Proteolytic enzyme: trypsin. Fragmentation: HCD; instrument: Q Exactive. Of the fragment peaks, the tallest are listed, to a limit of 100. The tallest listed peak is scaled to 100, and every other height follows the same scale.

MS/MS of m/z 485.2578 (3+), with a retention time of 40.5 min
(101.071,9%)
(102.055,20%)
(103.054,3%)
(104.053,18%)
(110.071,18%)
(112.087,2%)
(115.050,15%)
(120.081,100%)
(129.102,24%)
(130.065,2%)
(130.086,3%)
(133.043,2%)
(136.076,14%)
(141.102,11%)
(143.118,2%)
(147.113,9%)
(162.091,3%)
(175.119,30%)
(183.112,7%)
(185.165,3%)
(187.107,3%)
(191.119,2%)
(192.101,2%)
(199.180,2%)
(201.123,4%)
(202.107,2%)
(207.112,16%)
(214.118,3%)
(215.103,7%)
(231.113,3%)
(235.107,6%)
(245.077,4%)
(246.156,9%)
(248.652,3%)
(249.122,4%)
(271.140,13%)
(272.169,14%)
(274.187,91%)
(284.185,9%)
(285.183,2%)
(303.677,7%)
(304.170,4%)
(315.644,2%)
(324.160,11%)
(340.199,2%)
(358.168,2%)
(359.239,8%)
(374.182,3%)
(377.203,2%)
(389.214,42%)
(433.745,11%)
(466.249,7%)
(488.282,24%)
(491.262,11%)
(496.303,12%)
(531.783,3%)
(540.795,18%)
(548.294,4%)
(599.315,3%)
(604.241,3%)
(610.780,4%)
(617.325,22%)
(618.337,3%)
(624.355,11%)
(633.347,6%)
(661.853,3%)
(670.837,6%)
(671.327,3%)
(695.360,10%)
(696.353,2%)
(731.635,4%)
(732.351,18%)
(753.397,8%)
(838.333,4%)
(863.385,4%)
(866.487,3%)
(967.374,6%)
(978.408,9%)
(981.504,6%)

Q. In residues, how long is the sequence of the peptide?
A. It contains 11 residues.

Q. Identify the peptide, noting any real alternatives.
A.
1. MK[+114.0429]VDLEQHLAR - 99%

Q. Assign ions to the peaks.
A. 175.119 (y1 +R); 246.156 (y2 +A); 359.239 (y3 +L); 496.303 (y4 +H); 248.652 (y4^2); 624.355 (y5 +Q); 753.397 (y6 +E); 377.203 (y6^2); 866.487 (y7 +L); 433.745 (y7^2); 981.504 (y8 +D); 491.262 (y8^2); 540.795 (y9^2 +V); 661.853 (y10^2 +K[+114.0429]); 374.182 (b2 +MK[+114.0429]); 304.170 (y5-NH3^2); 531.783 (y9-H2O^2); 101.071 (Imm-Q); 102.055 (Imm-E); 104.053 (Imm-M); 110.071 (Imm-H); 112.087 (Imm-R-NH3)

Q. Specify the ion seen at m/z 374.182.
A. m/z 374.182 is b2: the first 2 residues (MK), charge 1+.

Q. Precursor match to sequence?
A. Computed m/z 485.2575, giving +0.6 ppm error.

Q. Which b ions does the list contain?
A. b2.

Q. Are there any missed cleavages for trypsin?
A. No.